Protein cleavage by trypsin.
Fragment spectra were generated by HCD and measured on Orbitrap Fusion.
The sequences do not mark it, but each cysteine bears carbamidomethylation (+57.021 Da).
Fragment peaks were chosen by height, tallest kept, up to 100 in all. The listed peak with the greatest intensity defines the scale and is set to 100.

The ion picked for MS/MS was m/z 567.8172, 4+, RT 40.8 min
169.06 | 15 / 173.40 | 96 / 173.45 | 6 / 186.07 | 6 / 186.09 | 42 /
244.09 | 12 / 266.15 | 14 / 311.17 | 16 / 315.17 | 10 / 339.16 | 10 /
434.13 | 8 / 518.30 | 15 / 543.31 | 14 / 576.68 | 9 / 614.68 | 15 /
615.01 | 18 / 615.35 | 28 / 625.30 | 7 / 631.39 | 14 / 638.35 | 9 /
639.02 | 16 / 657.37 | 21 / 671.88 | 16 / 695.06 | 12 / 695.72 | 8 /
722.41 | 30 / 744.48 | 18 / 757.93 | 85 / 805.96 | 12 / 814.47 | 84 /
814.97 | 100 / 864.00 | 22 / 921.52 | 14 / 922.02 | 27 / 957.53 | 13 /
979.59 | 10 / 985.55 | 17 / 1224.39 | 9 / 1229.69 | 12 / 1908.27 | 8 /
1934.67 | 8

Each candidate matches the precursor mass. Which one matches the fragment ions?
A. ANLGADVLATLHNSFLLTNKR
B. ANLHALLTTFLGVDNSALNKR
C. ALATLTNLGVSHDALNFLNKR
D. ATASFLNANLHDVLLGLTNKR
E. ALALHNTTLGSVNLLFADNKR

Option: A; peptide: ANLGADVLATLHNSFLLTNKR. The counts of b and y ions that match are 18 for A, 4 for B, 0 for C, 2 for D and 0 for E.

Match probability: 0.99
Ion assignments: 169.06 is b_2-NH3, 186.09 is b_2, 244.09 is internal-GAD, 339.16 is b_4-NH3, 518.30 is y_4, 543.31 is y_14+++, 614.68 is y_16+++, 615.01 is y_16+++ isotope, 615.35 is y_10++, 631.39 is y_5, 638.35 is y_17+++, 657.37 is y_18+++, 671.88 is y_11++, 695.06 is y_19+++, 722.41 is y_12++, 744.48 is y_6, 757.93 is y_13++, 805.96 is y_14-NH3++, 814.47 is y_14++, 814.97 is y_14++ isotope, 864.00 is y_15++, 921.52 is y_16++, 922.02 is y_16++ isotope, 985.55 is y_18++, 1229.69 is y_10